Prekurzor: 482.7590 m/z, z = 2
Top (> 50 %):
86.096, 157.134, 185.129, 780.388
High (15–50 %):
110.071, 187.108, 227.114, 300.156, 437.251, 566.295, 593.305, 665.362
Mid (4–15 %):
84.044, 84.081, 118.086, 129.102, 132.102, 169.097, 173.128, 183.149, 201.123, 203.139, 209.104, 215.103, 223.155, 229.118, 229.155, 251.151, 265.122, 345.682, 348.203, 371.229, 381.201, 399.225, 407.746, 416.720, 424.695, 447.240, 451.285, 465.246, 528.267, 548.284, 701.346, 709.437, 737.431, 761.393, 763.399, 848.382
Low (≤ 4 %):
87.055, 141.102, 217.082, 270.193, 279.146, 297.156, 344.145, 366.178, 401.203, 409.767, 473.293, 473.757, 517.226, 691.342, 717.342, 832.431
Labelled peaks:
- y2, 227.114
- y4, 437.251
- y5, 566.295
- y6, 665.362
- y7, 780.388
- y8(2+), 447.240
- b2, 185.129
- b3, 300.156
- b4, 399.225
- b5, 528.267
- y2-H2O, 209.104
- y5-H2O, 548.284
- a2, 157.134
- precursor-H2O(2+), 473.757
- internal DV-CO, 187.108
- internal LD-CO, 201.123
- internal DV, 215.103
- internal LD, 229.118
- internal DVE, 344.145
- internal PIH, 348.203
- immonium E-H2O, 84.044
- immonium L/I, 86.096
- immonium H, 110.071
Peptide: ALDVEPIHA (prob. 0.99)
Formula: C43H69N11O14; Precursor error: +0.9 ppm; Bonds covered: 6 of 8; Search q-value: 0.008; Observed mass: 963.503 Da; Residues whose order the peaks leave open: P6-I7, H8-A9
Looks chimeric with: HLDVQPAAL (2+, m/z 482.27): y1 132.102, y2 203.139, b2 251.151, b3 366.178, y4 371.229, b4 465.246, b5 593.305, b7 761.393, b8 832.431

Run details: Sample species: Homo sapiens. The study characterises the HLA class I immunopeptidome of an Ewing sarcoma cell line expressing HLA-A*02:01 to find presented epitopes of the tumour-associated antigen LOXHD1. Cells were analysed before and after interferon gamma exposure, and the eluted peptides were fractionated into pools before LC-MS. The sample: run type: fraction series; strain: SK-N-MC expressing HLA-A*02:01; material: cells; health: Ewing sarcoma; treatment: interferon gamma; dose: 100 IU/mL; time: 24 h; extract: HLA class I peptides (bb7.2 immunoprecipitation); fraction: 7. Protease digestion: not performed. The measurements used Orbitrap Fusion as the mass spectrometer and HCD for fragmentation.